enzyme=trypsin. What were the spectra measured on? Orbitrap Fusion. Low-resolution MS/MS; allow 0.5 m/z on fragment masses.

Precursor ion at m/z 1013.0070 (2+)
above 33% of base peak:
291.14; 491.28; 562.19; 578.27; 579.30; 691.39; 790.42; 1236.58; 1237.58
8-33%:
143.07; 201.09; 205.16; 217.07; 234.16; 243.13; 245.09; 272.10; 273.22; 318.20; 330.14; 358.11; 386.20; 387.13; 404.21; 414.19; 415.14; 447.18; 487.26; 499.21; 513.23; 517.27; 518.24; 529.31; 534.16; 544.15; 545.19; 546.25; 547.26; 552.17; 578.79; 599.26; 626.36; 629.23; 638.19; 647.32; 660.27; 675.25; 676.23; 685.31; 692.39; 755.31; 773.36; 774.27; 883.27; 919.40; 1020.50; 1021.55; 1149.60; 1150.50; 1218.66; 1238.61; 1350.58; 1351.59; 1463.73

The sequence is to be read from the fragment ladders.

The neutral mass calculated from the precursor m/z 1013.0070 and charge 2+ is 2023.999 Da.

Reading from the C-terminal end, the y series starts at water plus a proton (19.018):
y2 234.16: +215.14 = tentatively K/Q + S, or N + T, order unknown
y3 291.14: +56.98 = G
y4 404.21: +113.07 = L/I
y5 491.28: +87.07 = S
y6 578.27: +86.99 = S
y7 691.39: +113.12 = L/I
y8 790.42: +99.03 = V
y9 919.40: +128.98 = E
y10 1020.50: +101.10 = T
y11 1149.60: +129.10 = E
y12 1236.58: +86.98 = S
y13 1350.58: +114.00 = N
y14 1463.73: +113.15 = L/I
Difference between MH+ and the last y ion: 561.28 = an unread stretch

Starting from a proton (1.007), the b series reads from the N-terminus:
b2 205.16: +204.15 = tentatively F + G, or G + M(+15.99), order unknown
b3 318.20: +113.04 = L/I
b4 447.18: +128.98 = E
b5 562.19: +115.01 = D
b6 675.25: +113.06 = L/I

These singly charged ions give only part of the sequence: [gap 204.15]LEDLNSETEVLSSLG[gap 215.14]. L stands for leucine or isoleucine, which have the same mass.

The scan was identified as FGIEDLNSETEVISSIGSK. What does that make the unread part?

204.15 Da is FG, whose residues add up to 204.090.
215.14 Da is SK, whose residues add up to 215.127.
Calculated mass 2023.995 Da; observed 2023.999 Da.

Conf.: high, 99%
Identified fragments: 205.16 is b2, 217.07 is y2-NH3, 234.16 is y2, 291.14 is y3, 318.20 is b3, 386.20 is y4-H2O, 404.21 is y4, 447.18 is b4, 491.28 is y5, 534.16 is a5, 544.15 is b5-H2O, 562.19 is b5, 578.27 is y6, 647.32 is a6, 675.25 is b6, 691.39 is y7, 692.39 is y7 M+1, 773.36 is y8-NH3, 790.42 is y8, 919.40 is y9, 1020.50 is y10, 1021.55 is y10 M+1, 1149.60 is y11, 1150.50 is y11 M+1, 1236.58 is y12, 1350.58 is y13, 1463.73 is y14